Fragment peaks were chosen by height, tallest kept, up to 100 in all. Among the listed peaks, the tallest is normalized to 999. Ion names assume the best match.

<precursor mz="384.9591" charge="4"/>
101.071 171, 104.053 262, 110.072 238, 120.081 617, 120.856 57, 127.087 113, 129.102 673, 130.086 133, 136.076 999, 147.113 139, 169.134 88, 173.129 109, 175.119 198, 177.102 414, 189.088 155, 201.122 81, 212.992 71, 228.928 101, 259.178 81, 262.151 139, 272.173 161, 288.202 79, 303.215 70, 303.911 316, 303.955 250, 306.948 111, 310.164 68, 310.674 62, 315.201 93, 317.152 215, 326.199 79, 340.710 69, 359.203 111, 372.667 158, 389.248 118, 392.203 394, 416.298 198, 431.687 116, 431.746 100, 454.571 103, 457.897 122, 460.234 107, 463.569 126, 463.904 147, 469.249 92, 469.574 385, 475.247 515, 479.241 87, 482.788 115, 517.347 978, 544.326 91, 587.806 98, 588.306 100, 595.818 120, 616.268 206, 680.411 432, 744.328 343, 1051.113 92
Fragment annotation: 101.071 [imm. Q]; 129.102 [y1-18]; 130.086 [y1-17]; 136.076 [imm. Y]; 147.113 [y1]; 173.129 [a2]; 201.122 [b2]; 259.178 [y4^2+]; 303.215 [y2]; 340.710 [y5^2+]; 416.298 [y3]; 475.247 [y11^3+]; 517.347 [y4]; 595.818 [y9-17^2+]; 680.411 [y5]
Likeliest peptide: LSERENQYTLRK
Posterior probability: 99%
Mods: none
Elemental formula: C65H109N21O22
Error: +1.1 ppm
Intensity explained: 40%
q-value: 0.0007
Organism: Mus musculus
Neutral mass: 1535.807 Da
Order taken from the database: E3-Q7

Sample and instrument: In terms of species, the sample is from Mus musculus. Conditions of this sample: genotype: wild type; health: healthy. Enzymatic digestion was performed using trypsin. Note that the data were acquired on Q Exactive HF-X with HCD fragmentation.